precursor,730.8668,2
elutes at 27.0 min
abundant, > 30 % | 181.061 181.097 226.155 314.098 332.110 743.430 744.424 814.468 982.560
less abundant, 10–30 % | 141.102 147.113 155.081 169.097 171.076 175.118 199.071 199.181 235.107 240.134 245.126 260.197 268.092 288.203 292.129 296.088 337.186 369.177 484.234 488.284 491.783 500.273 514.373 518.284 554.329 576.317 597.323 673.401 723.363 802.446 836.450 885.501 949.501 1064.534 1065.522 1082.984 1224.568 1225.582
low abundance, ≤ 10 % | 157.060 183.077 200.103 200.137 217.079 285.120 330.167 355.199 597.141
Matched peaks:
147.113 y1
260.197 y2
518.284 y4
743.430 y6
814.468 y7
885.501 y8
982.560 y9
491.783 y9 2+
217.079 b2
332.110 b3
500.273 y4-H2O
199.071 b2-H2O
314.098 b3-H2O
240.134 internal PAA
337.186 internal PAAP
355.199 internal PKE
597.323 internal PKEEL
Best candidate: ESDFPAAPKEELK
Match probability: 0.99
Modifications: none
Precursor error: -0.3 ppm
Share of listed intensity explained: 44%
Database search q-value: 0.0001
Precursor neutral mass: 1459.719 Da

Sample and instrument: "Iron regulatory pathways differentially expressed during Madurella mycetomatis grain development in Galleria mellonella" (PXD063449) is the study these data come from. The sample material stems from Madurella mycetomatis. Recorded for this sample: strain: MM55; material: mycelia; treatment: iron limitation; time: 7 days; medium: iron-deplete yeast nitrogen base with glucose and glutamine, pH 6.5; extract: SDS lysate, FASP tryptic digest. Protease for the digest: trypsin. Acquisition details: instrument Q Exactive, fragmentation HCD.